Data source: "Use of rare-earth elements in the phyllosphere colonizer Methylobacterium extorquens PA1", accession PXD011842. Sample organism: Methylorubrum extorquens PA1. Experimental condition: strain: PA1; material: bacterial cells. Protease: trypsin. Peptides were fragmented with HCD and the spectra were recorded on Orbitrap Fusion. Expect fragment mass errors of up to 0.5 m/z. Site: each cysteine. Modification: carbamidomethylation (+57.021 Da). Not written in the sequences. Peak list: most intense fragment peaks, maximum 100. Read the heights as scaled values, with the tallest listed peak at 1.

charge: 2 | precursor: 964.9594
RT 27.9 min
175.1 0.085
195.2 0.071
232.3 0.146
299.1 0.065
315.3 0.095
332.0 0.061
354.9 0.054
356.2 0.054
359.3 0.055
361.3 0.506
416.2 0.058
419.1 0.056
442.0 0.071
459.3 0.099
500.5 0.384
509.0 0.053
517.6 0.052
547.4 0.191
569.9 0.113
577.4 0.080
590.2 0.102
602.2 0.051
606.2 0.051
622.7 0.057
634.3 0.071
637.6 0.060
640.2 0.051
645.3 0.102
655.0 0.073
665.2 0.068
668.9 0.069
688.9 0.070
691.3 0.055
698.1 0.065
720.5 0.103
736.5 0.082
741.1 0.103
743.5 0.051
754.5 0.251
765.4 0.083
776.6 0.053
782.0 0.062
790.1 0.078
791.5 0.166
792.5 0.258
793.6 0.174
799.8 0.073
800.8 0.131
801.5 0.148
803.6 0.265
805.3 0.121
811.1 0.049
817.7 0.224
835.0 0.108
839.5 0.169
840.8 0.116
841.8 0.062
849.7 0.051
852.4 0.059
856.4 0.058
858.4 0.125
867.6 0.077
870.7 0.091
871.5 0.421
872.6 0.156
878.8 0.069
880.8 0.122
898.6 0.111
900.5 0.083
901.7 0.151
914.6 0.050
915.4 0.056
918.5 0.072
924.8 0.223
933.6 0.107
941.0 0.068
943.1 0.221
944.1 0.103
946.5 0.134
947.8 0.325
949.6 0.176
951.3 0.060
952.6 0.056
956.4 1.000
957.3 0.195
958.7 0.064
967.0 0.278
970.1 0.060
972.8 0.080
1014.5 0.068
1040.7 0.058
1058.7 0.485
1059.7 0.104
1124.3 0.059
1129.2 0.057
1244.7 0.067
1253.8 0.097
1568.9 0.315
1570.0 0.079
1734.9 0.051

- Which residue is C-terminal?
  Arginine, written R.

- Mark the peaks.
  m/z 175.1: y1 +R
m/z 232.3: y2 +G
m/z 361.3: y3 +E
m/z 547.4: y5 +AD
m/z 1058.7: y10
m/z 1244.7: y12 +AD
m/z 871.5: b9
m/z 1253.8: b13
m/z 1568.9: b16 +EAD
m/z 459.3: y4-NH3
m/z 1040.7: y10-H2O
m/z 956.4: precursor-H2O²⁺
m/z 872.6: b9 iso1
m/z 1059.7: y10 iso1
m/z 1570.0: b16 iso1

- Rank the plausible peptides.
  AGQSANRADTPLAEADEGR, very high

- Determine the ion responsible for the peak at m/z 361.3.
  m/z 361.3 is identified as y3, representing the last 3 residues (EGR), charge 1+.

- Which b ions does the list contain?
  b9, b13 and b16.

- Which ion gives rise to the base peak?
  m/z 956.4 is identified as precursor-H2O²⁺, representing the whole peptide after loss of water.